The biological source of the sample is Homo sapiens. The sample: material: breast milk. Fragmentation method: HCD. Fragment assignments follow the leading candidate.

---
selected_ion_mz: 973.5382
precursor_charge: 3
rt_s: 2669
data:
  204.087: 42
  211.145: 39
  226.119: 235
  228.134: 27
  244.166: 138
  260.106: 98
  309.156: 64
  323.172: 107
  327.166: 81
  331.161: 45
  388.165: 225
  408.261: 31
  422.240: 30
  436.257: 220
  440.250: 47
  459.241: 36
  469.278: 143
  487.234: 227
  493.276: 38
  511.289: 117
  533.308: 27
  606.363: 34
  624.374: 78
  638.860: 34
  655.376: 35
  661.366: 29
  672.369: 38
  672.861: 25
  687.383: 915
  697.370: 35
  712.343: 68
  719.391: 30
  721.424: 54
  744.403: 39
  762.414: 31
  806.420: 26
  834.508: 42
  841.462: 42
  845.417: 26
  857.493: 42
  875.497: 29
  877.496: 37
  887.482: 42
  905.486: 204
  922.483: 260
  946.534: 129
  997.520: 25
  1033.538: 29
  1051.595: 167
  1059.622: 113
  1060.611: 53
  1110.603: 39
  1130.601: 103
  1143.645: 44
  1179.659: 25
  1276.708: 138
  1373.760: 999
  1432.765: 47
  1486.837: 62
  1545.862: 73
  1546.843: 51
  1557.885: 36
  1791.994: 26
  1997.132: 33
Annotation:
244.166 → y_2
469.278 → y_4
655.376 → y_6
841.462 → y_7
1051.595 → y_9
1179.659 → y_10
1276.708 → y_11
638.860 → y_11^2+
1373.760 → y_12
687.383 → y_12^2+
1486.837 → y_13
1557.885 → y_14
1997.132 → y_18
260.106 → b_2
388.165 → b_3
487.234 → b_4
712.343 → b_6
922.483 → b_8
1432.765 → b_13
1545.862 → b_14
459.241 → a_4
211.145 → internal PI
226.119 → internal PQ
228.134 → internal QV
309.156 → internal PQT-H2O
323.172 → internal PQP
327.166 → internal PQT
422.240 → internal VPQP
436.257 → internal PQPI
440.250 → internal IPQT
511.289 → internal PQTLA
533.308 → internal PQPIP
624.374 → internal PQTLAL
661.366 → internal PQPIPQ
719.391 → internal PPQPLW
Top candidate: MQQVPQPIPQTLALPPQPLWSVPQPK [confident]
Modifications: none
Elemental formula: C136H216N34O35S
Calculated mass: 2917.5888 Da
Intensity explained: 77%
Taxon: Homo sapiens
Order not shown by the fragments: M1-Q2, P5-Q6, P7-I8, P9-L12, P18-L19, S21-V22, P23-Q24, P25-K26